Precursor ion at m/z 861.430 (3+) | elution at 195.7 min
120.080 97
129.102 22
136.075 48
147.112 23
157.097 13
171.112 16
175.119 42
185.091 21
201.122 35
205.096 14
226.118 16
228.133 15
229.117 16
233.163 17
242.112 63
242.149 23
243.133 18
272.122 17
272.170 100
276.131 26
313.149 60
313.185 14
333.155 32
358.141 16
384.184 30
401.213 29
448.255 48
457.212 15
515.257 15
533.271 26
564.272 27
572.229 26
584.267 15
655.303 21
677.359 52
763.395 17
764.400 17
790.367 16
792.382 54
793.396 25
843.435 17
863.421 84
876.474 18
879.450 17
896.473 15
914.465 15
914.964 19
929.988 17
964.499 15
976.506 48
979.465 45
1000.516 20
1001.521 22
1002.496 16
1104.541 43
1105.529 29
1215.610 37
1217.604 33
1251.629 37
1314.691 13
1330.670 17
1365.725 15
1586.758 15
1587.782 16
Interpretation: FGQVTPMEVDILFQLADLYEPR at M+1 (prob. 90%)
Monoisotopic mass: 2580.2934 Da
Matched intensity: 51%
Bonds covered: 12 of 21
Protein match: Electrogenic aspartate/glutamate antiporter SLC25A13, mitochondrial (SLC25A13, Q9UJS0)
Peak assignments:
120.080 97 imm(F)
129.102 22 ?
136.075 48 imm(Y)
147.112 23 ?
157.097 13 ?
171.112 16 ?
175.119 42 y1
185.091 21 ?
201.122 35 internal-VT
205.096 14 b2
226.118 16 ?
228.133 15 internal-QV
229.117 16 internal-EV
233.163 17 ?
242.112 63 ?
242.149 23 internal-QL
243.133 18 ?
272.122 17 ?
272.170 100 y2
276.131 26 internal-FQ
313.149 60 ?
313.185 14 internal-QLA
333.155 32 b3
358.141 16 internal-PME
384.184 30 y3-NH3
401.213 29 y3
448.255 48 ?
457.212 15 internal-PMEV
515.257 15 b5-H2O
533.271 26 b5
564.272 27 y4
572.229 26 ?
584.267 15 ?
655.303 21 ?
677.359 52 y5
763.395 17 ?
764.400 17 ?
790.367 16 ?
792.382 54 y6
793.396 25 ?
843.435 17 ?
863.421 84 y7
876.474 18 ?
879.450 17 ?
896.473 15 ?
914.465 15 ?
914.964 19 ?
929.988 17 ?
964.499 15 ?
976.506 48 y8
979.465 45 ?
1000.516 20 ?
1001.521 22 ?
1002.496 16 ?
1104.541 43 ?
1105.529 29 ?
1215.610 37 ?
1217.604 33 ?
1251.629 37 y10
1314.691 13 ?
1330.670 17 b12
1365.725 15 ?
1586.758 15 ?
1587.782 16 b14-H2O

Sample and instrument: Sample organism: Homo sapiens. The sample: run type: fraction series; strain: HEK293; material: cells; dose: 1 mg peptide; fraction: 01. The proteins were cleaved with trypsin. Acquired with HCD fragmentation.